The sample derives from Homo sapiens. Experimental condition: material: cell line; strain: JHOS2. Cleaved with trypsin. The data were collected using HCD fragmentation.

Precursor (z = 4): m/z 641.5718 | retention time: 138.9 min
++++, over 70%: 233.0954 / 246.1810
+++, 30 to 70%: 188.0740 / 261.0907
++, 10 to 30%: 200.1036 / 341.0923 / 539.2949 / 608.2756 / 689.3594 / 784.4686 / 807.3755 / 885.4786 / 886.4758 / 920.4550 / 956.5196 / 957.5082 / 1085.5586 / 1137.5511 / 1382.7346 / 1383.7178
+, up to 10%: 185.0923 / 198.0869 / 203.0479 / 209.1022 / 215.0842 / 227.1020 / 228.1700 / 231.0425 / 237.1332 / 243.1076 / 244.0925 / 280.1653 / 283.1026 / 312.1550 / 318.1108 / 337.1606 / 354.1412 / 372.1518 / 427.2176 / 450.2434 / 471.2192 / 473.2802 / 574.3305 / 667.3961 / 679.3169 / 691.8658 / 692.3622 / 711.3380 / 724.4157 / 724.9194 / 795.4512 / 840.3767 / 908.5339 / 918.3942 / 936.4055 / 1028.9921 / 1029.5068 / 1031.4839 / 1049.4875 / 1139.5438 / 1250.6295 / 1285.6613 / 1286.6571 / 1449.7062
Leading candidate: MEGGGAEVHAQLPSLEGDLRGPDVK with an M+1 precursor [90%]
Modified residues: none
Chemical formula: C108H176N32O38S
Theoretical neutral mass: 2561.2544 Da
Bonds covered: 9 of 24
Source protein: Neuroblast differentiation-associated protein AHNAK (AHNAK, Q09666)
Species: Homo sapiens
Neutral mass: 2562.258 Da (M+1 peak)
Peak assignments:
mz,ion
228.1700,y2-H2O
233.0954,a2
243.1076,internal GGGA
244.0925,internal EGG
246.1810,y2
261.0907,b2
312.1550,internal PDV
318.1108,b3
337.1606,internal HAQ
427.2176,internal PSLE
450.2434,y8++
691.8658,y13++
692.3622,y13++ isotope
784.4686,y7
956.5196,y9
957.5082,y18-NH3++
1085.5586,y10
1285.6613,y12
1286.6571,y12 isotope
1382.7346,y13
Apparently also in the isolation window: GLLSDSM(ox)TDVPVDTGVAAR/3 at m/z 640.65, with y5 473.2802, y6 574.3305, y7 689.3594, y9 885.4786